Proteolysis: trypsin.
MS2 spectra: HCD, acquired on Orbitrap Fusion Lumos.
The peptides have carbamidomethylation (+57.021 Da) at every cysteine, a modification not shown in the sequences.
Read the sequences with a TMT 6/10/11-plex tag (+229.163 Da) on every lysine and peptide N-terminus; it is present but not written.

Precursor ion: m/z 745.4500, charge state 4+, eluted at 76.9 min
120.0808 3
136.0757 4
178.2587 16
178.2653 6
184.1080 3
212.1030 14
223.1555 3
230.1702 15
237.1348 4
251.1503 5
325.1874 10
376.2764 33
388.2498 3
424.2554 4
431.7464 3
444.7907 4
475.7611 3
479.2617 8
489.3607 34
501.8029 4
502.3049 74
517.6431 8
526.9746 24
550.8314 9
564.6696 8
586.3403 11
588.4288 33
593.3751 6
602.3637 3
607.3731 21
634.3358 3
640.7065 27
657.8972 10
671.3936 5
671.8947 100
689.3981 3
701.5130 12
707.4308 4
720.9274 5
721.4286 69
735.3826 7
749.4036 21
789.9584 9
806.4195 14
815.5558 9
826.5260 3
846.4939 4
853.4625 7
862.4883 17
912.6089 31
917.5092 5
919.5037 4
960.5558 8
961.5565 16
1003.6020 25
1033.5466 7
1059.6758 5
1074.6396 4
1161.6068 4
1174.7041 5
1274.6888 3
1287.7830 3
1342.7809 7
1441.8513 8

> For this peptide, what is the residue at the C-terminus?
It is lysine (K).

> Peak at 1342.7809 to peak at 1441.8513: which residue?
They sit 99.0704 apart, and that matches valine (V) (residue mass 99.0684).

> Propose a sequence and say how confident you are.
KGMLDPLEVHLLDFPNIVIK 99%

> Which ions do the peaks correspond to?
ion	m/z
imm. F	120.08
int. PN-CO	184.11
int. PN	212.10
int. HL-CO	223.16
tag ion	230.17
int. VH	237.13
int. HL	251.15
int. PNI	325.19
y1	376.28
b3 2+	388.25
int. PNIV	424.26
b4 2+	444.79
int. LEVH	479.26
y2	489.36
b5 2+	502.30
b10 3+	526.97
b6 2+	550.83
b11 3+	564.67
y3	588.43
b12 3+	602.36
b7 2+	607.37
b13 3+	640.71
b8 2+	671.89
int. PLEVHL	689.40
y4	701.51
b9 2+	721.43
b10 2+	789.96
y5	815.56
b11 2+	846.49
y6	912.61
b13 2+	960.56
b5	1003.60
y7	1059.68
y8	1174.70
y9	1287.78
b8	1342.78
b9	1441.85

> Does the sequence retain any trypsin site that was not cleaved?
The missed-cleavage count is 1, with no cut after K1.

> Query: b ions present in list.
b3, b4, b5, b6, b7, b8, b9, b10, b11, b12 and b13.

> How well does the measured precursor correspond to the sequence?
+2.1 ppm, based on a calculated m/z of 745.4485.

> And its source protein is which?
Pre-mRNA-processing-splicing factor 8 (Prpf8, A0A9J7GDA7), residues 1866 to 1885.